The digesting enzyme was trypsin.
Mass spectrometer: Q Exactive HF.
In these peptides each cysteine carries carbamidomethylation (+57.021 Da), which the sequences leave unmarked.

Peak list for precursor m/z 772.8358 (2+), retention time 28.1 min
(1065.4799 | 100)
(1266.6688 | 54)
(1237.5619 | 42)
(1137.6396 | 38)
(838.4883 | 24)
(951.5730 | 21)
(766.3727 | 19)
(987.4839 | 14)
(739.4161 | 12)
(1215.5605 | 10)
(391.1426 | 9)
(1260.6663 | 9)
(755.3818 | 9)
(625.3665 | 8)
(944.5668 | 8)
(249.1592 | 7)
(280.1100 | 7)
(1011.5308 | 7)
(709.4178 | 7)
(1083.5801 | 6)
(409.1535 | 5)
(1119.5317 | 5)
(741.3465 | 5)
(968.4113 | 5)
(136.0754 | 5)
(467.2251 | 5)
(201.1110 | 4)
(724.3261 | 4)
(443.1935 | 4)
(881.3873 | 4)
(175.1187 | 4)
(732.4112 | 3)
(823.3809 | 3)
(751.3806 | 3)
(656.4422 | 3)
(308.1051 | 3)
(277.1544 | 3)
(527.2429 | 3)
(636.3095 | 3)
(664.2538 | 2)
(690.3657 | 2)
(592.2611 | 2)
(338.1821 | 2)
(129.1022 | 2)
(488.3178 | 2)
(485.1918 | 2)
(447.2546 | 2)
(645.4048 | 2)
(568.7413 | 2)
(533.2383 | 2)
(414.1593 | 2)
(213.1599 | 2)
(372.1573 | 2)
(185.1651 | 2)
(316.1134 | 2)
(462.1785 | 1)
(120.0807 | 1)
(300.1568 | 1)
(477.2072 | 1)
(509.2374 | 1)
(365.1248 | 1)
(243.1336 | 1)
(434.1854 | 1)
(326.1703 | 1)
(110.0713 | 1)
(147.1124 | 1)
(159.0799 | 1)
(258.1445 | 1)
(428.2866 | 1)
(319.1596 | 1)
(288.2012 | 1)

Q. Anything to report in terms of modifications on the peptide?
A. Negative.

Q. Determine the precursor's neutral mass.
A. With 1.00728 as the proton mass, (m/z − 1.00728) × 2 = 1543.657 Da.

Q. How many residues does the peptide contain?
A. Its length is 13 residues.

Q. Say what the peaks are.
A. 175.12 = y1; 338.18 = y2; 467.23 = y3; 766.37 = y6; 881.39 = y7; 1065.48 = y9; 533.24 = y9(2+); 1237.56 = y11; 308.11 = b2; 409.15 = b3; 391.14 = b3-18; 462.18 = b4-18; 280.11 = a2; 300.16 = internal DAL; 120.08 = immonium F; 136.08 = immonium Y

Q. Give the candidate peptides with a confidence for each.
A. CFTAPSDALDEYR, very strong, 99%